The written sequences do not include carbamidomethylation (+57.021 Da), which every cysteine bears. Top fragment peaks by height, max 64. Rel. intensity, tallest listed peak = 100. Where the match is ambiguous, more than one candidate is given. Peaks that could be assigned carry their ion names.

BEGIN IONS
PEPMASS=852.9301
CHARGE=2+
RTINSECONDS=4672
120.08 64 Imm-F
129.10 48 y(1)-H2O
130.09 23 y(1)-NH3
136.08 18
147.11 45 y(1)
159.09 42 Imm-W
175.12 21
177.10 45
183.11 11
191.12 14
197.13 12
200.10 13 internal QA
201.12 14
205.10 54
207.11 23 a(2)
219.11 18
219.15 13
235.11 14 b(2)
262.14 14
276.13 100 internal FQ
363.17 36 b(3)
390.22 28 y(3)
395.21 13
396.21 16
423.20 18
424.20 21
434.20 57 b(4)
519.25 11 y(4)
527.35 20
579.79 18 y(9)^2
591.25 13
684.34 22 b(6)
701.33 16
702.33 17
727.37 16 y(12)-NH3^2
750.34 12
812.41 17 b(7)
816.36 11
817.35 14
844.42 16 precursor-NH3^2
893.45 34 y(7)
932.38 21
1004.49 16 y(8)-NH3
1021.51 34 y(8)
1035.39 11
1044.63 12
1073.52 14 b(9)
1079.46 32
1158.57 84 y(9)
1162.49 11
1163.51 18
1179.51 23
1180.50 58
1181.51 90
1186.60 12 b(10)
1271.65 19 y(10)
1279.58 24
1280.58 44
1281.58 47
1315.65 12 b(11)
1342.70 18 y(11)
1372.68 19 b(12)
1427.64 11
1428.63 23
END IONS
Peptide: SFQAIHQFNLEGWK
Probability correct: 99%
Modified residues: none; Source protein: Centromere protein P (CENPP, Q6IPU0); Location: 38-51; Stretches of unproven order: S1-F2, F8-N9

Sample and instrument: Sample source (organism): Homo sapiens. Recorded for this sample: material: anti-Flag immunoprecipitate from whole-cell lysate; extract: Flag affinity pull-down, SDS-PAGE gel bands. Proteins were cut into peptides with trypsin. Precursors were fragmented using HCD; instrument: Q Exactive HF.